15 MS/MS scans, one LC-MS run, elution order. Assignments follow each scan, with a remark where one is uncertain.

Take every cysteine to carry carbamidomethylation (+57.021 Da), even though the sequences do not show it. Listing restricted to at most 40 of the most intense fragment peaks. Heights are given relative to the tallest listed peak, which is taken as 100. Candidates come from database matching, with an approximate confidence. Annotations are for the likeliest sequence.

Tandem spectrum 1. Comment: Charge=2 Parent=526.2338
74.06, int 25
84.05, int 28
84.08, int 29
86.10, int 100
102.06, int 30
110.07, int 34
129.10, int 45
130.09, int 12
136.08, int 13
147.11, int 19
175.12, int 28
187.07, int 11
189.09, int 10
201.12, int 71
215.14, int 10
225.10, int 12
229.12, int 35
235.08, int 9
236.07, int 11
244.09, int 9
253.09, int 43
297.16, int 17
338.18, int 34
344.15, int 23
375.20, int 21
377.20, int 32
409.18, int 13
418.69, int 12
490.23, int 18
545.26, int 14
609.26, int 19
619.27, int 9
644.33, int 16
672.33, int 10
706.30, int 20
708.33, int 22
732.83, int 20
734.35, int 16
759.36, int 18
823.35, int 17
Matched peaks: 84.05 immonium E-H2O, 84.08 immonium K-NH3, 102.06 immonium E, 129.10 y1-H2O, 130.09 y1-NH3, 147.11 y1, 201.12 a2, 229.12 b2, 344.15 b3, 409.18 y3, 545.26 y5-CH4SO, 609.26 y5, 644.33 y6-CH4SO, 708.33 y6, 759.36 y7-CH4SO, 823.35 y7
Sequences that fit:
1. VEDVAEM(ox)DK (99%)

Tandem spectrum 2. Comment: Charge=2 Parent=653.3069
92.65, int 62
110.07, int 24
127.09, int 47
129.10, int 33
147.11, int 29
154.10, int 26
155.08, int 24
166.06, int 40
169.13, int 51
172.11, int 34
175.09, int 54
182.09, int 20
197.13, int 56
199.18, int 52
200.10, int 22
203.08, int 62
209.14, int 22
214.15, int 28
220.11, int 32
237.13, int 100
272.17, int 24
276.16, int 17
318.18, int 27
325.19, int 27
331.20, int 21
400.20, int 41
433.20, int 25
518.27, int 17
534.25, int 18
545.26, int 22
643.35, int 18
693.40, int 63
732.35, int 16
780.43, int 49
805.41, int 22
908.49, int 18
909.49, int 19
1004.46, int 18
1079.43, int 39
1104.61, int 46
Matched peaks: 129.10 y1-H2O, 147.11 y1, 175.09 a2, 203.08 b2, 732.35 y6, 1004.46 y9
Sequences that fit:
1. AMVSNAQLDNDK (90%)
Another precursor seems to contribute: QAPVQSPQPVPR [z=2] - 200.10 b2, 272.17 y2, 693.40 y6, 780.43 y7, 908.49 y8, 1104.61 y10

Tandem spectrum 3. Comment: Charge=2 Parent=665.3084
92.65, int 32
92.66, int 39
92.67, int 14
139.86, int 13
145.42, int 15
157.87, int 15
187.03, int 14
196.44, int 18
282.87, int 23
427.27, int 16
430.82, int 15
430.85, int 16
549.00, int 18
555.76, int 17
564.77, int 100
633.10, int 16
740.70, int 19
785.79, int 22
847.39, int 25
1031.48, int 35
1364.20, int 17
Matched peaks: 555.76 y10-H2O(2+), 564.77 y10(2+), 847.39 y7, 1031.48 y9
Sequences that fit:
1. NSPPSPESMEVR (90%)

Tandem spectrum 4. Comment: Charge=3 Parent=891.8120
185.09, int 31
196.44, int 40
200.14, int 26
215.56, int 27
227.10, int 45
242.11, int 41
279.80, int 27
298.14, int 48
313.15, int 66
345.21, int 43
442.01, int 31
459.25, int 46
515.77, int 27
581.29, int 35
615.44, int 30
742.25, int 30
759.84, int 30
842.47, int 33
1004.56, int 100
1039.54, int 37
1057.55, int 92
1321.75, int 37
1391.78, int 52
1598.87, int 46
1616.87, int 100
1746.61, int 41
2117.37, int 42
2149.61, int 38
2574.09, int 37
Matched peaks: 200.14 internal AK, 227.10 internal PE, 242.11 b3-H2O, 298.14 internal APE, 313.15 b4-H2O, 345.21 y3, 459.25 b5, 1004.56 y9, 1039.54 b11-H2O, 1057.55 b11, 1598.87 y15-H2O, 1616.87 y15
Sequences that fit:
1. GTTAKPVETTAPEATTLTVETTKPTK (60%)

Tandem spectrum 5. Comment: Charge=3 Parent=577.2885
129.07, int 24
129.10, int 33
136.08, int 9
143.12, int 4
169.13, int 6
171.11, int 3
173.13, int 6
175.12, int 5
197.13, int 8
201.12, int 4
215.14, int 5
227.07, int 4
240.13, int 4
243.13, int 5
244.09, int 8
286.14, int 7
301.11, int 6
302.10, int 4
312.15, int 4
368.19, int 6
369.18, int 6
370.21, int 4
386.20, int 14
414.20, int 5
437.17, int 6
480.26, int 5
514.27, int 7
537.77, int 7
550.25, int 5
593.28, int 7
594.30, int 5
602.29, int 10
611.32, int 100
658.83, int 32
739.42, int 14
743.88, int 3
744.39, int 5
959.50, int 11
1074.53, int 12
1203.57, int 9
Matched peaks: 175.12 y1, 593.28 y10-H2O(2+), 602.29 y10(2+), 744.39 y6, 1203.57 y10
Sequences that fit:
1. QRIECADLNGQNRR (60%)
2. QVASQESSPVGSPMLGR (10%)
The fragments do not clearly separate these candidates.

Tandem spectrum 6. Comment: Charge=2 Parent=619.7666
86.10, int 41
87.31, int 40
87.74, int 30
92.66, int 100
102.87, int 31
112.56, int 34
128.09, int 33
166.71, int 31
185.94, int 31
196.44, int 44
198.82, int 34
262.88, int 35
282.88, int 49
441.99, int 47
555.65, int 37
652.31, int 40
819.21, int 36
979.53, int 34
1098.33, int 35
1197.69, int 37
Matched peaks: 652.31 y5
Sequences that fit:
1. GMPWDEAYNR (60%)

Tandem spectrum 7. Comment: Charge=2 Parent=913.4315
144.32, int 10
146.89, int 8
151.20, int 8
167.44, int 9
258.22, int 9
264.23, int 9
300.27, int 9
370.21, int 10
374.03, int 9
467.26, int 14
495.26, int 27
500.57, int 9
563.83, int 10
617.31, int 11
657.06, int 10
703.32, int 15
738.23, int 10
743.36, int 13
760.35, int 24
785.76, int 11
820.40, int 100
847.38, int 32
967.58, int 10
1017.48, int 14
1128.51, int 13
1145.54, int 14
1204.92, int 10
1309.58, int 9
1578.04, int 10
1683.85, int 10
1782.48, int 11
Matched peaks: 495.26 internal PGPSGV, 703.32 y7, 743.36 y16(2+), 760.35 y8, 820.40 y18(2+), 847.38 y9, 1017.48 y11, 1128.51 y12-NH3, 1145.54 y12
Sequences that fit:
1. GEPGPSGVQGLSGPSGEEGK (90%)

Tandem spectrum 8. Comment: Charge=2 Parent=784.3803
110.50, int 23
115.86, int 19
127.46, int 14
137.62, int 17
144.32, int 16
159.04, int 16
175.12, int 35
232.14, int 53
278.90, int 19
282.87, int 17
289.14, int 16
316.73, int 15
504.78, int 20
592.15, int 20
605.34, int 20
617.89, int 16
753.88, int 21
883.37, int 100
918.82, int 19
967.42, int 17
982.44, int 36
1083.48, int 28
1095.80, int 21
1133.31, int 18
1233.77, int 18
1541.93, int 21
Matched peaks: 175.12 y1, 232.14 y2, 883.37 y7, 982.44 y8, 1083.48 y9
Sequences that fit:
1. LGVTNTVVCNYDGR (90%)

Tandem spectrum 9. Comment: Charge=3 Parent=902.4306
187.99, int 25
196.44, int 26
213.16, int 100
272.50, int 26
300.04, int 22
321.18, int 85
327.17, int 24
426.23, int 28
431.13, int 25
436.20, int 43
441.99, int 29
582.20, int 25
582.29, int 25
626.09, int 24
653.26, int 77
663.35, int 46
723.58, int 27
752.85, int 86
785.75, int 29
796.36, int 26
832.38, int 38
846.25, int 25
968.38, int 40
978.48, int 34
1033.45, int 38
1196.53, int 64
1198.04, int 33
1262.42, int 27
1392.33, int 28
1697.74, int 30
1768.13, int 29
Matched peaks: 213.16 b2, 321.18 y3, 327.17 internal PTQ, 426.23 internal PTQV, 436.20 y4, 653.26 y6, 968.38 y8, 1033.45 y17(2+), 1196.53 y20(2+)
Sequences that fit:
1. VLTPTQVQNRPTCIEWEGCDSSK (90%)

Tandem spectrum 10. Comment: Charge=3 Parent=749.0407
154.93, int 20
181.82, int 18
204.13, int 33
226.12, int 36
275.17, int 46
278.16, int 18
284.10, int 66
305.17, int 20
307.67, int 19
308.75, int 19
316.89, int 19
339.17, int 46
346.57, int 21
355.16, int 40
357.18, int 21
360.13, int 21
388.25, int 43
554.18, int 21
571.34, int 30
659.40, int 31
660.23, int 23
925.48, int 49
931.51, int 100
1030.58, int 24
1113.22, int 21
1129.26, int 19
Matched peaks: 204.13 y2, 275.17 y3, 284.10 b2-NH3, 357.18 internal PSAT, 388.25 y4, 659.40 y7, 931.51 y10, 1030.58 y11
Sequences that fit:
1. WNPSATPSSTGEVGSQTGIIAGK (90%)

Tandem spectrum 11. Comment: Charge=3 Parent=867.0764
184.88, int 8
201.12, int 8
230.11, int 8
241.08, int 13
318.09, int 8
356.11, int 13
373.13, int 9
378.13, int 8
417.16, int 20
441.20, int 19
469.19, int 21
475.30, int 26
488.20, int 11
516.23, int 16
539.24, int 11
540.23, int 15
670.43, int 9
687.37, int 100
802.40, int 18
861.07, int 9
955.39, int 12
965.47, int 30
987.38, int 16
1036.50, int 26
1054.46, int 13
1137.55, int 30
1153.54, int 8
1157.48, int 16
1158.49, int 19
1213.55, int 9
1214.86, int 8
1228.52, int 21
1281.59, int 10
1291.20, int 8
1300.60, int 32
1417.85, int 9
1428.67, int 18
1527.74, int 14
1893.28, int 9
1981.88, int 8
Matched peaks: 230.11 a2, 241.08 b2-NH3, 318.09 internal DSD, 356.11 b3-NH3, 373.13 b3, 417.16 internal VDSD, 469.19 b4-NH3, 475.30 y4, 539.24 b5-H2O, 540.23 b5-NH3, 687.37 y6, 802.40 y7, 861.07 prec-H2O(3+), 955.39 b9-H2O, 965.47 y8, 1036.50 y9, 1054.46 b10-H2O, 1137.55 y10, 1153.54 b11-H2O, 1281.59 b12-H2O, 1300.60 y11, 1428.67 y12, 1527.74 y13
Sequences that fit:
1. QEDLAVDSDVVQYTAYDPDTARK (90%)

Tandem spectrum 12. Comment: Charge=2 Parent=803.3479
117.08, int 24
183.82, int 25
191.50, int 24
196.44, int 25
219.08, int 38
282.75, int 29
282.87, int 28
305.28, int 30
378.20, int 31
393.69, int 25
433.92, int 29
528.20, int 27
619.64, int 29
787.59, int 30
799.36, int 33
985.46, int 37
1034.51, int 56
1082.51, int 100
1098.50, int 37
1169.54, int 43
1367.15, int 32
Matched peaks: 219.08 b2, 799.36 y7, 985.46 y9, 1082.51 y10, 1169.54 y11
Sequences that fit:
1. MSM(ox)ASPSVGSMFMAR (75%)
2. M(ox)SMASPSVGSMFMAR (10%)
Too few site-determining ions to place the modification firmly.

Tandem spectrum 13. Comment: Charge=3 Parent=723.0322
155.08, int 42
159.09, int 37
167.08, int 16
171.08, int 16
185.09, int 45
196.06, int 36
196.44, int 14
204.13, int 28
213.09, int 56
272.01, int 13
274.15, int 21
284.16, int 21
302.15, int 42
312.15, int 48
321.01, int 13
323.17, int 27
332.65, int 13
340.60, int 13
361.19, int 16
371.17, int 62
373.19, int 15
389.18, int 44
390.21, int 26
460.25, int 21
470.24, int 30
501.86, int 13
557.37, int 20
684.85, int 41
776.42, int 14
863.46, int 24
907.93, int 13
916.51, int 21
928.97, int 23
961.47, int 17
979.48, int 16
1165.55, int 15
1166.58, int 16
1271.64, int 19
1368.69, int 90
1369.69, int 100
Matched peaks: 155.08 internal PG, 159.09 immonium W, 185.09 a2, 204.13 y2, 213.09 b2, 284.16 a3, 302.15 internal PGF, 312.15 b3, 373.19 y3-NH3, 389.18 internal PGFS, 390.21 y3, 684.85 y13(2+), 863.46 y8, 1271.64 y12, 1368.69 y13, 1369.69 y13 M+1
Sequences that fit:
1. DPVPGFSVPAAEHSTITAWGK (90%)

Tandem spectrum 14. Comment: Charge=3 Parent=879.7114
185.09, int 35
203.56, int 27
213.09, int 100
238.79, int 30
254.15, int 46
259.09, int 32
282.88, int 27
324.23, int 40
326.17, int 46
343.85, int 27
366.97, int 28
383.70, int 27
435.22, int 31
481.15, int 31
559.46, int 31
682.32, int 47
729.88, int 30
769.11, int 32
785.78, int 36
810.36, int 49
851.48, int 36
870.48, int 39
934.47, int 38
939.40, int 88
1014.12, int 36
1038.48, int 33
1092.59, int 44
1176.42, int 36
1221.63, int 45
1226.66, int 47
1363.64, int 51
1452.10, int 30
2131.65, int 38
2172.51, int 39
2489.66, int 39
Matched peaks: 259.09 b2, 326.17 internal PDL, 682.32 y12(2+), 810.36 y7, 939.40 y8, 1038.48 y9, 1363.64 y12
Sequences that fit:
1. EEIAEEEDDDVPDLVENFDEASK (60%)

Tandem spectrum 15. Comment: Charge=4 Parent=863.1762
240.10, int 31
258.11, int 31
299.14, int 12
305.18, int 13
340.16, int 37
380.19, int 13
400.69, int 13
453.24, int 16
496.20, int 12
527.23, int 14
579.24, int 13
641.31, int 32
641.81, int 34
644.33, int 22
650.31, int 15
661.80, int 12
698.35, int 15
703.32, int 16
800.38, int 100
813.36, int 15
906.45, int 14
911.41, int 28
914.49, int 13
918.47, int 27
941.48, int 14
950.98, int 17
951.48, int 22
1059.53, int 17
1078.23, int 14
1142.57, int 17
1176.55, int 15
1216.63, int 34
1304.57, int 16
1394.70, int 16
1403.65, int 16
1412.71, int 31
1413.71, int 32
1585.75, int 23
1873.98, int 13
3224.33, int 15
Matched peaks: 305.18 y3, 340.16 internal PQN, 380.19 internal QPGP, 400.69 y8(2+), 453.24 internal IPQN, 496.20 internal PGPED, 641.31 b11-H2O(2+), 641.81 b11-NH3(2+), 644.33 b6, 650.31 b11(2+), 698.35 b12-NH3(2+), 703.32 y7, 800.38 y8, 911.41 y9-NH3, 1142.57 y11, 1394.70 b12-H2O, 1412.71 b12, 1413.71 b12 M+1, 1585.75 y15
Sequences that fit:
1. LGQHAHPFYFTIPQNLPCSVTLQPGPEDTGK (90%)

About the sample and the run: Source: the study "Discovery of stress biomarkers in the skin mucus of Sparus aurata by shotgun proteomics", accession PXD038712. Species of origin: Sparus aurata. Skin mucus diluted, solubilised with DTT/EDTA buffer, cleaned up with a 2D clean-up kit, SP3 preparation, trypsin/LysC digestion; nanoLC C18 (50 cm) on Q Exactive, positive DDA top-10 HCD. The sample: material: skin mucus; treatment: hypoxia. Enzyme: trypsin. The measurements were made on Q Exactive.